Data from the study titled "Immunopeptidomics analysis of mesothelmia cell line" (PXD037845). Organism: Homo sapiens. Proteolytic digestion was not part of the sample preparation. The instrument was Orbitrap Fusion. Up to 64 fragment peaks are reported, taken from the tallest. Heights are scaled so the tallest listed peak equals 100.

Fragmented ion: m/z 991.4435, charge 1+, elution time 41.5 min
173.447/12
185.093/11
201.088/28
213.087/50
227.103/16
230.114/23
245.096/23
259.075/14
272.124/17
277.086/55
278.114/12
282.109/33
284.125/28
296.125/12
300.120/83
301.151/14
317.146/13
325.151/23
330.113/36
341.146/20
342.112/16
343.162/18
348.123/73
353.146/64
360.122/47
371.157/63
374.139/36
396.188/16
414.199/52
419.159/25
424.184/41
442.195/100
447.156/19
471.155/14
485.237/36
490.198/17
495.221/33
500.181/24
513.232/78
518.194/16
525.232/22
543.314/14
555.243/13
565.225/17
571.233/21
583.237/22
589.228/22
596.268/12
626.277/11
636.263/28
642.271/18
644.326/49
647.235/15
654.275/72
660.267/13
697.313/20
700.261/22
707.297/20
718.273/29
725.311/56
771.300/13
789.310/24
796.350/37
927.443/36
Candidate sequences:
1) AEM(ox)PDSAAAL | fairly high, 90%
Elemental formula: C40H66N10O17S | Calculated mass: 990.4328 Da | Error: +3.4 ppm | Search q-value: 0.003 | From protein: Gasdermin-E (GSDME, O60443) | Organism: Homo sapiens
Interpreted peaks: 201.088: b2, 284.125: b3-CH4SO, 348.123: b3, 583.237: b6-CH4SO, 644.326: y7, 647.235: b6, 654.275: b7-CH4SO, 700.261: b7-H2O, 718.273: b7, 725.311: b8-CH4SO, 771.300: b8-H2O, 789.310: b8, 796.350: b9-CH4SO, 927.443: precursor-CH4SO